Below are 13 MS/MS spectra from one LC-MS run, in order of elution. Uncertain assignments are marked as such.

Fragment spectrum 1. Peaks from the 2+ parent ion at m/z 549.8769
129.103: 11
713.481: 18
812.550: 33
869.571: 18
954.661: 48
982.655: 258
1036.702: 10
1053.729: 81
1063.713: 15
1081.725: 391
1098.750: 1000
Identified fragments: 713.48 -> b6 | 812.55 -> b7 | 869.57 -> b8 | 982.66 -> b9 | 954.66 -> a9 | 1098.75 -> prec
Candidate peptides: {"AKRTKKVGIV-[Amidated]": 0.90}
Monoisotopic mass: 1097.7397 Da
Cleavages seen: 4 of 9
From protein: Large ribosomal subunit protein eL43 (RPL37A, P61513)
Position in protein: 2-11
Neutral mass: 1097.739 Da

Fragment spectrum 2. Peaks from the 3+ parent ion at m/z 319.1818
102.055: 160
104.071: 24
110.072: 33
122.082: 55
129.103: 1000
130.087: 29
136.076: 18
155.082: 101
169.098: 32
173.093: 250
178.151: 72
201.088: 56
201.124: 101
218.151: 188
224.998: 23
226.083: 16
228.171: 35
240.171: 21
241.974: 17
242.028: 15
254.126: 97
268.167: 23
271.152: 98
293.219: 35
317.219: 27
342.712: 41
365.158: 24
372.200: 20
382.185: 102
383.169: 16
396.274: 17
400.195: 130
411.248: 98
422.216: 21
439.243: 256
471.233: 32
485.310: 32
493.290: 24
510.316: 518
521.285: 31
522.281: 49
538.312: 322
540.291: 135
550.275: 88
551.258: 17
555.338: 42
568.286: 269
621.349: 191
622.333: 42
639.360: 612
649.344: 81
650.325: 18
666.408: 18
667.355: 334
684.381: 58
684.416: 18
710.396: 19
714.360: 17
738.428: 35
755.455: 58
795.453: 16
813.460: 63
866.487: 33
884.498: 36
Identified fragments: 400.20 -> b3 | 568.29 -> b5 | 667.36 -> b6 | 795.45 -> b7 | 866.49 -> b8 | 226.08 -> b2-H2O | 382.19 -> b3-H2O | 383.17 -> b3-NH3 | 550.28 -> b5-H2O | 551.26 -> b5-NH3 | 649.34 -> b6-H2O | 650.33 -> b6-NH3 | 102.06 -> a1 | 372.20 -> a3 | 540.29 -> a5 | 639.36 -> a6 | 268.17 -> int(PAV) | 439.24 -> int(NRPA)
Candidate peptides: {"ENRPAVKAA": 0.75, "AENRPAVKA": 0.15}
More than one peptide fits the precursor and some of the fragments.
Neutral mass: 954.524 Da

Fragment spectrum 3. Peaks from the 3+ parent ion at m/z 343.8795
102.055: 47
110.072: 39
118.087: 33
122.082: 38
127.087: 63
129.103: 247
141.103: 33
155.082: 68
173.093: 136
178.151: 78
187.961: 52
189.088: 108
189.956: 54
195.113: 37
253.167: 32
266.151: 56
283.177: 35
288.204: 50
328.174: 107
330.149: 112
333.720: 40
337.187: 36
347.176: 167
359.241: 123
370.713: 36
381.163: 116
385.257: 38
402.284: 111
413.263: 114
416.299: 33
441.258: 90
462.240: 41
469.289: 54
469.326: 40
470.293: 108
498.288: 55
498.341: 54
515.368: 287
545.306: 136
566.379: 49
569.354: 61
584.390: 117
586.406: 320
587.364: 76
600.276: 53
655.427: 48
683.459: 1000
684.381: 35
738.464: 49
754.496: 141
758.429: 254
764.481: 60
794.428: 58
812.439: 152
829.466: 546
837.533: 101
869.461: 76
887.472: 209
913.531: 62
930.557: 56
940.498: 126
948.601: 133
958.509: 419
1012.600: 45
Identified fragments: 118.09 -> y1 | 402.28 -> y3 | 515.37 -> y4 | 586.41 -> y5 | 683.46 -> y6 | 754.50 -> y7 | 347.18 -> b3 | 385.26 -> y3-NH3 | 498.34 -> y4-NH3 | 333.72 -> y6-NH3^2 | 837.53 -> y8-CH4SO | 283.18 -> b3-CH4SO | 330.15 -> b3-NH3 | 469.33 -> int(ALRK) | 566.38 -> int(PALRK)
Candidate peptides: {"KM[Oxidation]APALRKV": 0.99}
Monoisotopic mass: 1028.6165 Da
Cleavages seen: 6 of 8
From protein: NADH dehydrogenase [ubiquinone] iron-sulfur protein 7, mitochondrial (NDUFS7, O75251)
Position in protein: 129-137
Neutral mass: 1028.617 Da

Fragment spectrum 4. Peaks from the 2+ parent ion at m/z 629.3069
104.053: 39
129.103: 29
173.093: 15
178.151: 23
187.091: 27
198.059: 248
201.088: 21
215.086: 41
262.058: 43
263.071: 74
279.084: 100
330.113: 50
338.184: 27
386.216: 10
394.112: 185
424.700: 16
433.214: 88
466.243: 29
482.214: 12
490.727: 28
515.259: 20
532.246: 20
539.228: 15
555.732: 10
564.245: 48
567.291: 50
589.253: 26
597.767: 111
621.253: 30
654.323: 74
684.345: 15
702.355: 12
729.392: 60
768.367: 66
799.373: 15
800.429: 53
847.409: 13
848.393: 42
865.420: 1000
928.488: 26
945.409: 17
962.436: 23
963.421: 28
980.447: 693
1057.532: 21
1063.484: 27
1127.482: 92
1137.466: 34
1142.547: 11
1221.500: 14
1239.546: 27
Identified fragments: 386.22 -> y3 | 515.26 -> y4 | 729.39 -> y6 | 800.43 -> y7 | 928.49 -> y8 | 1057.53 -> y9 | 201.09 -> b2 | 1142.55 -> b10 | 173.09 -> a2
Candidate peptides: {"AEEQATIERNP": 0.90}
Monoisotopic mass: 1256.5997 Da
Cleavages seen: 7 of 10
From protein: Small ribosomal subunit protein uS7m (MRPS7, Q9Y2R9)
Position in protein: 131-141
Neutral mass: 1256.599 Da
Probable second peptide in the scan: MM[Oxidation]DPNSTQRY, 2+, precursor 629.76. Ions: 279.08 -> b2 | 338.18 -> y2 | 394.11 -> b3 | 466.24 -> y3 | 567.29 -> y4 | 654.32 -> y5 | 768.37 -> y6 | 865.42 -> y7 | 980.45 -> y8 | 1127.48 -> y9

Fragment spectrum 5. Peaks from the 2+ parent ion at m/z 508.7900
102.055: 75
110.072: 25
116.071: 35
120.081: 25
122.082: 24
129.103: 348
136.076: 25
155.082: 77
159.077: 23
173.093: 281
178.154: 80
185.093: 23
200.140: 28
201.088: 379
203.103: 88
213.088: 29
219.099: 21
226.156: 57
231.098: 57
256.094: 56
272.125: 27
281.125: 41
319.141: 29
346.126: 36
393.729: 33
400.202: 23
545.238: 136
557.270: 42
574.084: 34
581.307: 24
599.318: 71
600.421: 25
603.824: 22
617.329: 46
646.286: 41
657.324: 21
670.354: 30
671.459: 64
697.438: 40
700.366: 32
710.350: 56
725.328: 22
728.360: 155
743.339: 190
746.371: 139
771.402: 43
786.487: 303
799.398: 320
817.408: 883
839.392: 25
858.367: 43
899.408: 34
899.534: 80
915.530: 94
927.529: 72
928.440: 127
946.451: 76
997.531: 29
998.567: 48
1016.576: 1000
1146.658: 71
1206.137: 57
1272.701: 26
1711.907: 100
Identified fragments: 600.42 -> y5 | 671.46 -> y6 | 786.49 -> y7 | 915.53 -> y8 | 231.10 -> b2 | 346.13 -> b3 | 927.53 -> b8 | 213.09 -> b2-H2O | 203.10 -> a2 | 899.53 -> a8 | 1016.58 -> prec | 102.06 -> Imm-E
Candidate peptides: {"TEDAKRLIA": 0.90}
Monoisotopic mass: 1015.5662 Da
Cleavages seen: 5 of 8
From protein: E3 ubiquitin-protein ligase RNF213 (RNF213, Q63HN8)
Position in protein: 1075-1083
Neutral mass: 1015.565 Da

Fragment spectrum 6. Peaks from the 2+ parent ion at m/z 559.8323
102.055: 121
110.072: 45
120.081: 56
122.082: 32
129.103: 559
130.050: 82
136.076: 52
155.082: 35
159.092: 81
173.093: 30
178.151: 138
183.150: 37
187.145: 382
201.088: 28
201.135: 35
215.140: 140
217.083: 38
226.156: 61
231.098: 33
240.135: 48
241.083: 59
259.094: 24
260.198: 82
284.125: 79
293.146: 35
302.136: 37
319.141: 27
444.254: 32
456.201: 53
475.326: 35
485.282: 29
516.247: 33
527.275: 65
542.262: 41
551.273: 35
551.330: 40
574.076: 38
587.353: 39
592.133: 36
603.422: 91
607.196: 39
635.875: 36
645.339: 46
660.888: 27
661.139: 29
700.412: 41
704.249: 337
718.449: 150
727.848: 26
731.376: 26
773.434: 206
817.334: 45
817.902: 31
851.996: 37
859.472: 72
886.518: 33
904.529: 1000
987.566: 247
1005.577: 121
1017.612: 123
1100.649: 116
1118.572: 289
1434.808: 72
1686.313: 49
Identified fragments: 260.20 -> y2 | 475.33 -> y4 | 603.42 -> y5 | 718.45 -> y6 | 904.53 -> y7 | 1017.61 -> y8 | 215.14 -> b2 | 516.25 -> b4 | 731.38 -> b6 | 859.47 -> b7 | 987.57 -> b8 | 886.52 -> y7-H2O | 444.25 -> y7-NH3^2 | 485.28 -> b8-H2O^2 | 187.15 -> a2 | 159.09 -> Imm-W
Candidate peptides: {"TLWDKSKKL": 0.99}
Monoisotopic mass: 1117.6495 Da
Cleavages seen: 8 of 8
From protein: tRNA-dihydrouridine(20) synthase [NAD(P)+]-like (DUS2, Q9NX74)
Position in protein: 413-421
Neutral mass: 1117.650 Da

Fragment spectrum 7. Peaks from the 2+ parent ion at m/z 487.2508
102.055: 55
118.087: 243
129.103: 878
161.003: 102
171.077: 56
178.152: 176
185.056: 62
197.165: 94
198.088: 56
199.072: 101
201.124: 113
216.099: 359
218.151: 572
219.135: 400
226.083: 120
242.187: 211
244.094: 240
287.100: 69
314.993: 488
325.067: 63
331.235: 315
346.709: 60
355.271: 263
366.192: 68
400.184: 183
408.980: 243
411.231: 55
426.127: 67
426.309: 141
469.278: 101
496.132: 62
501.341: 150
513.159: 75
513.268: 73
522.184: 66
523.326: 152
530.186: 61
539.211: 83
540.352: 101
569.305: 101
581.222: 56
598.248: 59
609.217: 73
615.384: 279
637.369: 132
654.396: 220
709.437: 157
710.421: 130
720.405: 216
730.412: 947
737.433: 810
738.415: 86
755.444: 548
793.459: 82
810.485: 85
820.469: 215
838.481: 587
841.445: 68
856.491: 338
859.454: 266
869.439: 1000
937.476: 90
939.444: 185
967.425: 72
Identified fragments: 218.15 -> y2 | 331.24 -> y3 | 501.34 -> y5 | 615.38 -> y6 | 730.41 -> y7 | 859.45 -> y8 | 244.09 -> b2 | 530.19 -> b5 | 201.12 -> y2-NH3 | 426.31 -> y4-H2O | 841.45 -> y8-H2O | 226.08 -> b2-H2O | 513.16 -> b5-NH3 | 216.10 -> a2 | 287.10 -> int(DNG) | 355.27 -> int(IIK) | 400.18 -> int(DNGI) | 102.06 -> Imm-E
Candidate peptides: {"NEDNGIIKA": 0.99}
Monoisotopic mass: 972.4876 Da
Cleavages seen: 7 of 8
From protein: Large ribosomal subunit protein uL4 (RPL4, P36578)
Position in protein: 212-220
Neutral mass: 972.487 Da

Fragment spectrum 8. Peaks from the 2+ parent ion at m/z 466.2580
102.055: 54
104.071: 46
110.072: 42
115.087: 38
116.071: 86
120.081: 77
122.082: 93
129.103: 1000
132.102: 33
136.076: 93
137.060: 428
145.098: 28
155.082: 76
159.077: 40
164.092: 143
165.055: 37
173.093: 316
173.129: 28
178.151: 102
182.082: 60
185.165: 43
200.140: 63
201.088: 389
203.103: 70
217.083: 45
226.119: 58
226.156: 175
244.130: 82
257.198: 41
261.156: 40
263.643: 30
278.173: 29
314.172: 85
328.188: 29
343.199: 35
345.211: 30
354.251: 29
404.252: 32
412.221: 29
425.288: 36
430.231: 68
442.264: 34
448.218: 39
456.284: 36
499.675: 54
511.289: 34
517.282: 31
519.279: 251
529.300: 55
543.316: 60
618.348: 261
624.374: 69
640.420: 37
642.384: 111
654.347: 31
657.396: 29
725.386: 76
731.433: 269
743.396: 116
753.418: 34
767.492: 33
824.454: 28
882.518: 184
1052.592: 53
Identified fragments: 404.25 -> y4 | 519.28 -> y5 | 618.35 -> y6 | 731.43 -> y7 | 201.09 -> b2 | 314.17 -> b3 | 743.40 -> b7 | 725.39 -> b7-H2O | 824.45 -> b8-H2O | 173.09 -> a2 | 328.19 -> int(LVD) | 343.20 -> int(VDK) | 430.23 -> int(VDKS) | 456.28 -> int(LVDK) | 102.06 -> Imm-E
Candidate peptides: {"AELVDKSVA": 0.99}
Monoisotopic mass: 930.5022 Da
Cleavages seen: 5 of 8
From protein: Chromodomain-helicase-DNA-binding protein 2 (CHD2, O14647)
Position in protein: 1160-1168
Neutral mass: 930.501 Da

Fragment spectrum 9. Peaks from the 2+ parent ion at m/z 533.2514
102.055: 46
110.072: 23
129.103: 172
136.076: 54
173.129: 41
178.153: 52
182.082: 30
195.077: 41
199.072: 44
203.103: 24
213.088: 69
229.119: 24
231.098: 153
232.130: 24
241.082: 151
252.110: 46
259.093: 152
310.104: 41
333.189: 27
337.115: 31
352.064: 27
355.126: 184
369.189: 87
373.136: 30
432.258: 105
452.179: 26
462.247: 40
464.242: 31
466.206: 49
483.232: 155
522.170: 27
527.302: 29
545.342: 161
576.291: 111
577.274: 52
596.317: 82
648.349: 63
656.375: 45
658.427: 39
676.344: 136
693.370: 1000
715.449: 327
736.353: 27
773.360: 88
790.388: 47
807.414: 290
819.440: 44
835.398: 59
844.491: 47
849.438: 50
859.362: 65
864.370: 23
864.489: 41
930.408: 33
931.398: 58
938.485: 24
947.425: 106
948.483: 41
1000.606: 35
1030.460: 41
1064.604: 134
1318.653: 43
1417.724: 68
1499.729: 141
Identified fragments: 232.13 -> y2 | 369.19 -> y3 | 483.23 -> y4 | 596.32 -> y5 | 693.37 -> y6 | 807.41 -> y7 | 259.09 -> b2 | 373.14 -> b3 | 466.21 -> y4-NH3 | 676.34 -> y6-NH3 | 790.39 -> y7-NH3 | 241.08 -> b2-H2O | 355.13 -> b3-H2O | 452.18 -> b4-H2O | 930.41 -> b8-H2O | 931.40 -> b8-NH3 | 102.06 -> a1 | 231.10 -> a2 | 252.11 -> int(NH) | 462.25 -> int(PLNH) | 576.29 -> int(PLNHN) | 110.07 -> Imm-H
Candidate peptides: {"EENPLNHNV": 0.99}
Monoisotopic mass: 1064.4887 Da
Cleavages seen: 6 of 8
From protein: BCL-6 corepressor (BCOR, Q6W2J9)
Position in protein: 47-55
Neutral mass: 1064.488 Da

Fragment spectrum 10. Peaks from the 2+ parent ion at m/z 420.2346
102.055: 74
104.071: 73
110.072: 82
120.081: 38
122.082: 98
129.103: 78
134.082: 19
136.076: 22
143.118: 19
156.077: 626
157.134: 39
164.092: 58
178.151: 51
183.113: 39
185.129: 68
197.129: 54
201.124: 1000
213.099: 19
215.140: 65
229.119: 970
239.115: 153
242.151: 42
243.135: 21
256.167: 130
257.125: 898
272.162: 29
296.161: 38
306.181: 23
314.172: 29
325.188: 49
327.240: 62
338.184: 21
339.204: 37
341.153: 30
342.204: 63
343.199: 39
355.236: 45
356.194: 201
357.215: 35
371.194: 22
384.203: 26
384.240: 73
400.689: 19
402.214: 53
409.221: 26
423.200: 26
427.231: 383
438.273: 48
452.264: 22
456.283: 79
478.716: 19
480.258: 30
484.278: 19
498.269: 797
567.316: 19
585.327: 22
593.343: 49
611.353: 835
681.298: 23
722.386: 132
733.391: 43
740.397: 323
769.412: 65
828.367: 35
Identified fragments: 156.08 -> y1 | 257.13 -> y2 | 356.19 -> y3 | 427.23 -> y4 | 498.27 -> y5 | 611.35 -> y6 | 306.18 -> y6^2 | 740.40 -> y7 | 229.12 -> b2 | 342.20 -> b3 | 484.28 -> b5 | 239.12 -> y2-H2O | 338.18 -> y3-H2O | 409.22 -> y4-H2O | 480.26 -> y5-H2O | 593.34 -> y6-H2O | 722.39 -> y7-H2O | 201.12 -> a2 | 456.28 -> a5 | 157.13 -> int(IA-CO) | 185.13 -> int(IA) | 215.14 -> int(EI-CO) | 242.15 -> int(AAV) | 243.14 -> int(EI) | 256.17 -> int(IAA) | 272.16 -> int(AVT) | 296.16 -> int(EIA-H2O) | 314.17 -> int(EIA) | 343.20 -> int(AAVT) | 355.24 -> int(IAAV) | 102.06 -> Imm-E | 110.07 -> Imm-H
Candidate peptides: {"VEIAAVTH": 0.99}
Monoisotopic mass: 838.4549 Da
Cleavages seen: 7 of 7
From protein: Serine/threonine-protein kinase TAO2 (TAOK2, Q9UL54)
Position in protein: 126-133
Neutral mass: 838.455 Da

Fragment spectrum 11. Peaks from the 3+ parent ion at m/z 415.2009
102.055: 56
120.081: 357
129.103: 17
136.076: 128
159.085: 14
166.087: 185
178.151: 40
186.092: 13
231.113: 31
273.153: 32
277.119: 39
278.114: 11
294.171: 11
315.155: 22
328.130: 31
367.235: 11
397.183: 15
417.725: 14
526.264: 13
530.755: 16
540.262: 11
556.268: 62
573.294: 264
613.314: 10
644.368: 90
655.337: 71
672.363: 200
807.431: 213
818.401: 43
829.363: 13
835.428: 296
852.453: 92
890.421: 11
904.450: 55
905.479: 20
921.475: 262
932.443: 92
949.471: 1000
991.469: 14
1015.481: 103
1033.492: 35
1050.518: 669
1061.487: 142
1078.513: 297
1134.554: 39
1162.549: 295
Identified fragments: 166.09 -> y1 | 573.29 -> b4 | 672.36 -> b5 | 835.43 -> b6 | 949.47 -> b7 | 1078.51 -> b8 | 277.12 -> y2-H2O | 556.27 -> b4-NH3 | 655.34 -> b5-NH3 | 818.40 -> b6-NH3 | 932.44 -> b7-NH3 | 1061.49 -> b8-NH3 | 530.76 -> b8-H2O^2 | 644.37 -> a5 | 807.43 -> a6 | 921.48 -> a7 | 1050.52 -> a8 | 278.11 -> int(YN) | 102.06 -> Imm-E | 120.08 -> Imm-F | 136.08 -> Imm-Y
Candidate peptides: {"RRMEVYNEF": 0.99}
Monoisotopic mass: 1242.5815 Da
Cleavages seen: 5 of 8
From protein: Probable ATP-dependent RNA helicase DDX10 (DDX10, Q13206)
Position in protein: 353-361
Neutral mass: 1242.581 Da

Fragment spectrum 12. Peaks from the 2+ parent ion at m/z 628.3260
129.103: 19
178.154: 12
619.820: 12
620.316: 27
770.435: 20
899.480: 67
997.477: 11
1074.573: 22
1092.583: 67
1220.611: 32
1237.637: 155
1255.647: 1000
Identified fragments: 770.44 -> y5 | 899.48 -> y6 | 1074.57 -> b8 | 997.48 -> y7-NH3 | 619.82 -> prec-NH3^2 | 1255.65 -> prec
Candidate peptides: {"QLDERRLYY": 0.90}
Monoisotopic mass: 1254.6357 Da
Cleavages seen: 3 of 8
From protein: Hepatocyte growth factor-regulated tyrosine kinase substrate (HGS, O14964)
Position in protein: 459-467
Neutral mass: 1254.637 Da

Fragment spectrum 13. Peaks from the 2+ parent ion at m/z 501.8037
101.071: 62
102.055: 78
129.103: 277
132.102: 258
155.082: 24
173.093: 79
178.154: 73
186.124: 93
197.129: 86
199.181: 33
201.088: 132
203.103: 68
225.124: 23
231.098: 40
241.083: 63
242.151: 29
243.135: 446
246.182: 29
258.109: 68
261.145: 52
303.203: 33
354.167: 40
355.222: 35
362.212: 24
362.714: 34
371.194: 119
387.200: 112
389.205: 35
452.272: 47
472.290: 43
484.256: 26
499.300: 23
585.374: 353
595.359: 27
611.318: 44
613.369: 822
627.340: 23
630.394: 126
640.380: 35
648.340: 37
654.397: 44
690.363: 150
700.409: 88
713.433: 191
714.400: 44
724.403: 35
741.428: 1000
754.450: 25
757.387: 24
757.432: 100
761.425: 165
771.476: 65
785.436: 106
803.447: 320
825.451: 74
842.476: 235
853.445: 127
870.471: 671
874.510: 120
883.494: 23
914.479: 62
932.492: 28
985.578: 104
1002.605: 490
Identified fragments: 246.18 -> y2 | 303.20 -> y3 | 648.34 -> y6 | 761.43 -> y7 | 874.51 -> y8 | 700.41 -> b6 | 757.43 -> b7 | 1002.61 -> prec
Candidate peptides: {"KLLDMVGKV": 0.90}
Monoisotopic mass: 1001.5943 Da
Cleavages seen: 5 of 8
From protein: GTP-binding protein Rheb (RHEB, Q15382)
Position in protein: 102-110
Neutral mass: 1001.593 Da
Probable second peptide in the scan: TERLIQEL, 2+, precursor 501.28. Ions: 132.10 -> y1 | 231.10 -> b2 | 261.15 -> y2 | 387.20 -> b3 | 389.21 -> y3 | 613.37 -> b5 | 741.43 -> b6 | 771.48 -> y6 | 870.47 -> b7

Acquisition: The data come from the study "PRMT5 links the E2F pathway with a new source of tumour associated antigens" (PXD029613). The sample was taken from Homo sapiens. Conditions of this sample: strain: HCT116; material: colon cancer cells. No protease was added before measurement. Instrument used: Orbitrap Fusion Lumos.